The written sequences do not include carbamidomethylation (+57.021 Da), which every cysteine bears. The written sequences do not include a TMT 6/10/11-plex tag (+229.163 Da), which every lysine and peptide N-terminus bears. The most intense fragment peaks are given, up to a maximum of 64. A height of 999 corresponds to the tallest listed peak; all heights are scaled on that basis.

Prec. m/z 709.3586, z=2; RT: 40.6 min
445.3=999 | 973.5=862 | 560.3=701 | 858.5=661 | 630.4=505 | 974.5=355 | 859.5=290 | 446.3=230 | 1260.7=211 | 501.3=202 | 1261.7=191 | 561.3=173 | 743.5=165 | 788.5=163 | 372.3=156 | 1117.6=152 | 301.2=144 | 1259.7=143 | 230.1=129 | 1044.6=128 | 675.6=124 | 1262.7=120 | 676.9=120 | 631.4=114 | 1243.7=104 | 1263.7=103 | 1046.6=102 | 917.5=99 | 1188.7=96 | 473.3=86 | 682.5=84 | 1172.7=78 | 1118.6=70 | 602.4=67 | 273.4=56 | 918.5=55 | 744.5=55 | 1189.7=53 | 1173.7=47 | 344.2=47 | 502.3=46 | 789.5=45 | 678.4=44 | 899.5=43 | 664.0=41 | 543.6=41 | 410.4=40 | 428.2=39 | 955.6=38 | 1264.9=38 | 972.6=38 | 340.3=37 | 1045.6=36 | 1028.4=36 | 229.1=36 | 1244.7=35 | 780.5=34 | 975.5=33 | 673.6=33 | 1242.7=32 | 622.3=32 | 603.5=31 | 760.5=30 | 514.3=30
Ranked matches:
1) AAEEIDDAQAR (near certain)
Formula: C55[13C]4H97N16[15N]O23; Precursor mass error: -1.5 ppm; Intensity explained: 80%; Cleavages seen: 10 of 10; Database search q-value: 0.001; Observed mass: 1416.703 Da; Order not fixed by the main ion series: none
Fragment matches:
y4	445.3
b7	973.5
y5	560.3
b6	858.5
b4	630.4
b7 M+1	974.5
b6 M+1	859.5
y4 M+1	446.3
b3	501.3
y5 M+1	561.3
b5	743.5
y7	788.5
b2	372.3
y10	1117.6
b1	301.2
b8	1044.6
y6	675.6
b4 M+1	631.4
b10	1243.7
y9	1046.6
y8	917.5
a3	473.3
b9	1172.7
y10 M+1	1118.6
a4	602.4
a1	273.4
y8 M+1	918.5
b5 M+1	744.5
b9 M+1	1173.7
b3 M+1	502.3
y7 M+1	789.5
y8-H2O	899.5
y4-NH3	428.2
b7-H2O	955.6
b8 M+1	1045.6
y2-NH3	229.1
b10 M+1	1244.7

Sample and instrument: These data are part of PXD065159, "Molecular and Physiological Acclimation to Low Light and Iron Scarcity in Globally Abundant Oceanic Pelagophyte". Sample organism: Pelagomonas calceolata. The sample: strain: CCMP1756; material: cells; medium: Aquil synthetic seawater; mixed conditions: iron replete, deplete and resupply at high and low light, day and night, plus pooled reference; fraction: 10. Digestion protease: trypsin. These are CID spectra acquired on LTQ Orbitrap Velos. The fragment scans are low resolution (about ±0.5 m/z).